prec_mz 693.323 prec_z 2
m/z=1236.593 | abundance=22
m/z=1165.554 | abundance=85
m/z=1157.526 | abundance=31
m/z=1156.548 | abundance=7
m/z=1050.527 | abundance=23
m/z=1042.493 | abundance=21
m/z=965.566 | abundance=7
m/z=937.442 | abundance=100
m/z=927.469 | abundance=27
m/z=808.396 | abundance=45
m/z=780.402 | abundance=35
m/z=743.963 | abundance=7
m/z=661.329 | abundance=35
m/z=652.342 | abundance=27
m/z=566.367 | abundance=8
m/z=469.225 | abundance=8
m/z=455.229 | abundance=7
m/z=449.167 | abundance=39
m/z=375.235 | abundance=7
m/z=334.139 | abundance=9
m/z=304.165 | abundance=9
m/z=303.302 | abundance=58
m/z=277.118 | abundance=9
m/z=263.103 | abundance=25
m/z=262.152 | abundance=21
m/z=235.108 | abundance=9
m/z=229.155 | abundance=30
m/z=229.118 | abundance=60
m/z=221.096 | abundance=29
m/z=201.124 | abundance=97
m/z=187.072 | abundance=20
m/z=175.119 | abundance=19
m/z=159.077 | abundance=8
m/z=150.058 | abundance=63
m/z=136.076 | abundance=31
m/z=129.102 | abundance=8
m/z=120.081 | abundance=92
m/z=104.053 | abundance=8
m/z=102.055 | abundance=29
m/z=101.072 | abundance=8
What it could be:
1. ERDLFFELDAM - very strong
Modifications: none
Molecular formula: C62H92N14O20S
Calculated monoisotopic mass: 1384.6333 Da
Matched intensity: 65%
Cleavages seen: 6 of 10
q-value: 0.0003
From protein: Putative RNA-binding protein Luc7-like 1 (Luc7l, Q9CYI4)
Protein positions: 77-87
Organism: Mus musculus
Precursor neutral mass: 1384.631 Da
Cleavage: one end was not made by the enzyme
Order not fixed by the main ion series: E1-F5
Peaks accounted for:
a1	102.055
Imm-M	104.053
Imm-F	120.081
y1	150.058
internal DA-CO	159.077
internal DA	187.072
internal DL-CO	201.124
y2	221.096
internal DL	229.118
internal FE	277.118
b7^2	469.225
b5	661.329
a6	780.402
b6	808.396
b7	937.442
b8	1050.527
b9	1165.554
b10	1236.593

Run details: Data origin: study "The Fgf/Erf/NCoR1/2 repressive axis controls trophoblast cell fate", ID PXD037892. organism=Mus musculus. Proteins were digested with trypsin. Fragmentation type: HCD.